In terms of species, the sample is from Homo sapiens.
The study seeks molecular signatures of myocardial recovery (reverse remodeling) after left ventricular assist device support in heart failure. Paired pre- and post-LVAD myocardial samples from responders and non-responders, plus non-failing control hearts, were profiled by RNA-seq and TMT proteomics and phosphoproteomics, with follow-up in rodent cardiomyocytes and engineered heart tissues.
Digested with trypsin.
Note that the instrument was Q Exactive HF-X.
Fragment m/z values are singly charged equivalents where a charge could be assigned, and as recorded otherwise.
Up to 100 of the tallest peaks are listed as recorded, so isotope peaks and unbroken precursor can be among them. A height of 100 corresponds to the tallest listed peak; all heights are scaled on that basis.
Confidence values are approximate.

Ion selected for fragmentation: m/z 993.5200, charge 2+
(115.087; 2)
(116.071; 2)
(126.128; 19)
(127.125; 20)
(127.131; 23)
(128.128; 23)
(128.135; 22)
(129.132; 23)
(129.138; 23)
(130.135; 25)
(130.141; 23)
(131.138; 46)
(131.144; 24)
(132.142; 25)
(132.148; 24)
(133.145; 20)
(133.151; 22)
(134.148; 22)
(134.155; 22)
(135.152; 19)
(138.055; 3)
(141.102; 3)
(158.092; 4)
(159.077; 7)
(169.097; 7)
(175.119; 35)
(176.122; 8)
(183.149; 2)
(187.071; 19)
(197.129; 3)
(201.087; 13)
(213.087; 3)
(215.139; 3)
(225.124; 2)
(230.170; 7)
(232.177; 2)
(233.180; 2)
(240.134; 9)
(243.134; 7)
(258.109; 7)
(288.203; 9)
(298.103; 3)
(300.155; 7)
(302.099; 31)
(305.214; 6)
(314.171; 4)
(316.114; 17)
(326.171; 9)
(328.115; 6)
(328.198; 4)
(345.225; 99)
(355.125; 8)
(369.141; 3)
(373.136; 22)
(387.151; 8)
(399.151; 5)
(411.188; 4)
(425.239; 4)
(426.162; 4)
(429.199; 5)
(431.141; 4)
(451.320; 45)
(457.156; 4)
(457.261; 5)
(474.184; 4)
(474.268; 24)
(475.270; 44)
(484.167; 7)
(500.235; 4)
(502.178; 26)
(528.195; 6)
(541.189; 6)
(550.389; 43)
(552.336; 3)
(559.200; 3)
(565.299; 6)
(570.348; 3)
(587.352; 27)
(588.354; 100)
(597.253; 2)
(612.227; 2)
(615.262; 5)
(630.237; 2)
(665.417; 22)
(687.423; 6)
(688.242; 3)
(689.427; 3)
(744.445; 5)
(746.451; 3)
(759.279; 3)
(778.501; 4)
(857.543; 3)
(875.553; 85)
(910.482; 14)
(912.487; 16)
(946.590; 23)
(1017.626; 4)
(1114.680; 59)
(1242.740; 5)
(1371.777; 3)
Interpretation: DADAEIEGAPAAPLDVK(tmtpro)
Reliability: almost certain
Modifications: a TMTpro tag on K17
Chemical formula: C80[13C]7H141N19[15N]2O31
Precursor error: -1.2 ppm
Bonds covered: 14 of 16
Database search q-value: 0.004
Taxon: Homo sapiens
Precursor neutral mass: 1985.025 Da
Residues whose order the peaks leave open: D1-A2, G8-A9
Ion assignments: 875.55 [y5], 1114.68 [y8], 131.14 [tag reporter], 451.32 [y1], 550.39 [y2], 302.10 [b3], 502.18 [b5], 132.14 [tag reporter], 130.14 [tag reporter], 131.14 [tag reporter], 132.15 [tag reporter], 946.59 [y6], 128.13 [tag reporter], 129.14 [tag reporter], 129.13 [tag reporter], 127.13 [tag reporter], 130.14 [tag reporter], 665.42 [y3], 373.14 [b4], 134.15 [tag reporter], 133.15 [tag reporter], 134.16 [tag reporter], 128.14 [tag reporter], 133.15 [tag reporter], 127.13 [tag reporter], 187.07 [b2], 135.15 [tag reporter], 126.13 [tag reporter], 316.11 [int. DAE], 326.17 [int. PLD], 240.13 [int. APA], 355.13 [b4-H2O], 387.15 [int. ADAE], 300.16 [int. IEG], 159.08 [a2], 258.11 [int. ADA], 484.17 [b5-H2O], 305.21 [tag ion], 565.30 [int. PAAPLD], 615.26 [b6], 429.20 [int. DAEI], 1242.74 [y10], 314.17 [int. AEI], 778.50 [y4], 1017.63 [y7], 474.18 [a5], 425.24 [int. PLDV], 298.10 [int. DAE-H2O], 857.54 [y5-H2O], 1371.78 [y11], 597.25 [b6-H2O]